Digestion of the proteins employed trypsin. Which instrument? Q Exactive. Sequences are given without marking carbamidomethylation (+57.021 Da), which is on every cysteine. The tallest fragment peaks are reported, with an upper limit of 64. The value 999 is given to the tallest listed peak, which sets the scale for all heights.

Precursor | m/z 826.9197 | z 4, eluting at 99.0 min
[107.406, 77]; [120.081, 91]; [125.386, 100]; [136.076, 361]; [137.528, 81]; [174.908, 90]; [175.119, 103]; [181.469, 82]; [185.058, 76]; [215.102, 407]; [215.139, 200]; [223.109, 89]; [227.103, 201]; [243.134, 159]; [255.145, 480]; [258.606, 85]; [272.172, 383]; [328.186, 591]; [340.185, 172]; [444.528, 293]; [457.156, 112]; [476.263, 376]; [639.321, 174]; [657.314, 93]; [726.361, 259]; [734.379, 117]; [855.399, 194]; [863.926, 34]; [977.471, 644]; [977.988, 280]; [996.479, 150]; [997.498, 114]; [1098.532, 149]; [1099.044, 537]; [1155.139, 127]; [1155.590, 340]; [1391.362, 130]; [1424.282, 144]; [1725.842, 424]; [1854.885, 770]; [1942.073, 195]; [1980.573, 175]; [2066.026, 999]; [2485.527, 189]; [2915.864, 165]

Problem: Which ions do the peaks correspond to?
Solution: 120.081 immonium F, 136.076 immonium Y, 175.119 y1, 215.102 b2, 215.139 TL internal, 227.103 PE internal, 243.134 EL internal, 255.145 y2-NH3, 272.172 y2, 328.186 b3, 340.185 PEL internal, 457.156 DDPE internal, 476.263 y4, 639.321 y5, 657.314 b6, 726.361 y6, 734.379 y12++, 855.399 y7, 977.471 y16++, 996.479 b9, 1098.532 y18++, 1725.842 y14, 1854.885 y15

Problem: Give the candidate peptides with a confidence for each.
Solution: VDLVDDPELIELVEEEIRETLESYGFPR (firm, 99%)

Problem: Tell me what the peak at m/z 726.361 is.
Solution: m/z 726.361 is due to y6, that is, the last 6 residues (SYGFPR), charge 1+.

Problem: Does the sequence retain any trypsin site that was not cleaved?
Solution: 1 (after R18).

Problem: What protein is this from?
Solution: Elongation factor Tu (tuf, A0AA87NW34, Treponema medium), residues 138 to 165.